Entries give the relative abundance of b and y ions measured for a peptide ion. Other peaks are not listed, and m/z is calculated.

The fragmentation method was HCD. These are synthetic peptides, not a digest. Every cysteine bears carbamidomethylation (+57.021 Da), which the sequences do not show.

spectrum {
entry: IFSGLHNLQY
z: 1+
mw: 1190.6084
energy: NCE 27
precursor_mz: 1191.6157
310.140 (2) [y2] 405.213 (5) [b4] 518.297 (4) [b5] 655.356 (60) [b6]
674.326 (53) [y5] 769.399 (83) [b7] 787.410 (5) [y6] 844.431 (12) [y7]
882.483 (100) [b8] 931.463 (21) [y8] 1010.542 (85) [b9] 1078.532 (5) [y9]
}

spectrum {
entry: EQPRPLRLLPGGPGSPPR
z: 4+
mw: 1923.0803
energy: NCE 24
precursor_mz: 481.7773
175.119 (2) [y1] 185.116 (6) [y3²⁺] 228.632 (4) [y4²⁺] 258.108 (2) [b2]
272.172 (4) [y2] 305.669 (37) [y6²⁺] 334.180 (4) [y7²⁺] 369.224 (33) [y3]
438.926 (2) [b12³⁺] 456.257 (15) [y4] 490.284 (1) [b14³⁺] 513.278 (36) [y5]
519.295 (4) [b15³⁺] 552.338 (4) [b9²⁺] 556.334 (25) [y16³⁺] 610.331 (4) [y6]
629.375 (11) [b11²⁺] 657.886 (100) [b12²⁺] 658.893 (19) [y13²⁺] 724.374 (1) [y8]
734.923 (17) [b14²⁺] 778.439 (4) [b15²⁺]
}

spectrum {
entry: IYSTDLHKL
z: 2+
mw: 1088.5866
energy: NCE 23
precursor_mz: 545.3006
260.197 (7) [y2] 277.155 (36) [b2] 364.187 (5) [b3] 397.256 (3) [y3]
407.227 (7) [y7²⁺] 479.753 (7) [b8²⁺] 488.759 (24) [y8²⁺] 510.340 (4) [y4]
580.261 (2) [b5] 625.367 (4) [y5] 726.414 (9) [y6] 813.446 (100) [y7]
830.404 (4) [b7] 958.499 (2) [b8] 976.510 (24) [y8]
}

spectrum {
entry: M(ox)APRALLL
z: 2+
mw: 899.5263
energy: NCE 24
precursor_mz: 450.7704
132.102 (53) [y1] 219.080 (33) [b2] 245.186 (36) [y2] 272.139 (5) [b5²⁺]
328.681 (49) [b6²⁺] 341.734 (5) [y6²⁺] 385.223 (46) [b7²⁺] 472.234 (2) [b4]
543.271 (9) [b5] 585.408 (2) [y5] 656.355 (100) [b6] 682.461 (97) [y6]
753.498 (6) [y7] 769.439 (86) [b7]
}

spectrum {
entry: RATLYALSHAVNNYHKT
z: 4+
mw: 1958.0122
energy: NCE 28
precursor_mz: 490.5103
120.066 (15) [y1] 193.113 (1) [y3²⁺] 228.146 (3) [b2] 248.160 (12) [y2]
274.645 (2) [y4²⁺] 303.174 (3) [b5²⁺] 329.193 (28) [b3] 331.666 (2) [y5²⁺]
338.692 (5) [b6²⁺] 361.849 (3) [y9³⁺] 385.219 (16) [y3] 388.688 (2) [y6²⁺]
390.860 (8) [y10³⁺] 428.555 (9) [y11³⁺] 438.222 (3) [y7²⁺] 442.277 (100) [b4]
452.234 (7) [y12³⁺] 471.253 (3) [b13³⁺] 473.741 (8) [y8²⁺] 506.588 (8) [y13³⁺]
507.280 (8) [b9²⁺] 542.270 (24) [y9²⁺] 544.283 (2) [y14³⁺] 548.283 (5) [y4]
571.294 (2) [b15³⁺] 585.786 (40) [y10²⁺] 592.333 (15) [b11²⁺] 605.341 (40) [b5]
613.992 (5) [b16³⁺] 642.328 (32) [y11²⁺] 649.354 (14) [b12²⁺] 662.326 (3) [y5]
676.378 (38) [b6] 677.847 (49) [y12²⁺] 706.376 (12) [b13²⁺] 759.378 (15) [y13²⁺]
776.369 (5) [y6] 789.462 (5) [b7] 856.437 (1) [b15²⁺] 866.444 (9) [y15²⁺]
875.437 (5) [y7] 876.494 (5) [b8] 946.474 (6) [y8]
}

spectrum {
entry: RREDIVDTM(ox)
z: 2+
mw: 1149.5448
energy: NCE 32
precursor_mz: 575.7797
166.053 (7) [y1] 267.101 (7) [y2] 279.143 (20) [b4²⁺] 335.685 (4) [b5²⁺]
382.128 (4) [y3] 385.219 (7) [b6²⁺] 442.733 (100) [b7²⁺] 493.257 (4) [b8²⁺]
557.279 (10) [b4] 884.458 (4) [b7]
}